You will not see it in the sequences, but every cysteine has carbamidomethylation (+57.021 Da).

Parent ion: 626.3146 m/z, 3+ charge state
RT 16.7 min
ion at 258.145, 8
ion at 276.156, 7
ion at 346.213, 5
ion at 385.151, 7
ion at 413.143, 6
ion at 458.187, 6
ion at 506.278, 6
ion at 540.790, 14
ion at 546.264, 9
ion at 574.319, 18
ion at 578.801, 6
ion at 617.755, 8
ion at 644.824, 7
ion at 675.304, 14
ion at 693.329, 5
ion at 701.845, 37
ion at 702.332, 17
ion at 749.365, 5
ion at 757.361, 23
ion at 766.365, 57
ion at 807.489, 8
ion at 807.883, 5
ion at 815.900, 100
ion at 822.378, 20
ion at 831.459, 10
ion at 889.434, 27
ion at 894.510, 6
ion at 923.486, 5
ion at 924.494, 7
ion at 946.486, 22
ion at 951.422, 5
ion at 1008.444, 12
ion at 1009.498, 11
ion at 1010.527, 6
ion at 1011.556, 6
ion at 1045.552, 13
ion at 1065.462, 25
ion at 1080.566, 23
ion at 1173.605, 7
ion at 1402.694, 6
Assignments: 258.145 (y2-H2O), 276.156 (y2), 346.213 (b3), 458.187 (internal-VEND), 574.319 (y5), 578.801 (y10-NH3^2), 644.824 (y11^2), 693.329 (y12-NH3^2), 701.845 (y12^2), 757.361 (y13-H2O^2), 766.365 (y13^2), 815.900 (y14^2), 831.459 (y7), 889.434 (y15^2), 946.486 (y8), 1045.552 (y9), 1173.605 (y10), 1402.694 (y12)
Assignment: VFVENDQVDEKGLQEK [99%]
Molecular formula: C81H129N21O30 | Mass error: +0.3 ppm | Bond coverage: 11 of 15 | Residues whose order the peaks leave open: E10-K11, G12-Q14, E15-K16

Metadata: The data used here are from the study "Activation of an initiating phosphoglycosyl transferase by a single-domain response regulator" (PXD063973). Organism(s): Myxococcus xanthus DK 1622. Sample details: strain: DK1622 background; material: cells. The proteins underwent trypsin digestion. Setup: Orbitrap Exploris 480, HCD.